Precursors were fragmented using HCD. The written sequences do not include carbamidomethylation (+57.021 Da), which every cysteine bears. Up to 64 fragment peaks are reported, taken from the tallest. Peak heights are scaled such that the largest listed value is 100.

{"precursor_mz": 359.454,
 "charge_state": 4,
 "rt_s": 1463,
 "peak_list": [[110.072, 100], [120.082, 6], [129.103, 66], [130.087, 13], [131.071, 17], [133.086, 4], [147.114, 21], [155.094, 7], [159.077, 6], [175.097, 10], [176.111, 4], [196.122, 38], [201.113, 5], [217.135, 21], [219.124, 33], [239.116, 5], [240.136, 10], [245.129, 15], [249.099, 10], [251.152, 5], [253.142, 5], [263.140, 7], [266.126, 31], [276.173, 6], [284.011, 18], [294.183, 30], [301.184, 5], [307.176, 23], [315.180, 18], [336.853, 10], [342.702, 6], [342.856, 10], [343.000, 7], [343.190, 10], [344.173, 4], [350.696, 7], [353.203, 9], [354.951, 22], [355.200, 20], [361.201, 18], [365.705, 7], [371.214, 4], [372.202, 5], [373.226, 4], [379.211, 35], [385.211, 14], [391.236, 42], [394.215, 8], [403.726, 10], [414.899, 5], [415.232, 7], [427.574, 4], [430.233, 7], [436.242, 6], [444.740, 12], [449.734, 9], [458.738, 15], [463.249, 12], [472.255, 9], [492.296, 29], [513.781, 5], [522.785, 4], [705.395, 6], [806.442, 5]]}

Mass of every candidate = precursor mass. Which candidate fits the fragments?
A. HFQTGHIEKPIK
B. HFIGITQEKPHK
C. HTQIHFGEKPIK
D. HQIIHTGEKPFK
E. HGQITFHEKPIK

The answer is D.

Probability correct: 98%
Identified fragments: H immonium = 110.072; F immonium = 120.082; y(1)-H2O = 129.103; y(1)-NH3 = 130.087; y(1) = 147.114; internal TG = 159.077; y(3)(2+) = 196.122; internal PF-CO = 217.135; internal HT = 239.116; internal PF = 245.129; b(2)-NH3 = 249.099; internal IH = 251.152; b(2) = 266.126; y(2)-H2O = 276.173; y(2) = 294.183; b(5)(2+) = 315.180; y(6)(2+) = 353.203; prec-H2O(4+) = 354.951; prec-NH3(4+) = 355.200; b(3)-H2O = 361.201; b(6)(2+) = 365.705; y(3)-H2O = 373.226; b(3) = 379.211; b(7)-H2O(2+) = 385.211; y(3) = 391.236; b(7)(2+) = 394.215; y(7)(2+) = 403.726; b(11)(3+) = 430.233; b(8)-H2O(2+) = 449.734; b(8)(2+) = 458.738; y(8)-H2O(2+) = 463.249; y(8)(2+) = 472.255; b(4) = 492.296; b(9)-H2O(2+) = 513.781; b(9)(2+) = 522.785; y(6) = 705.395; y(7) = 806.442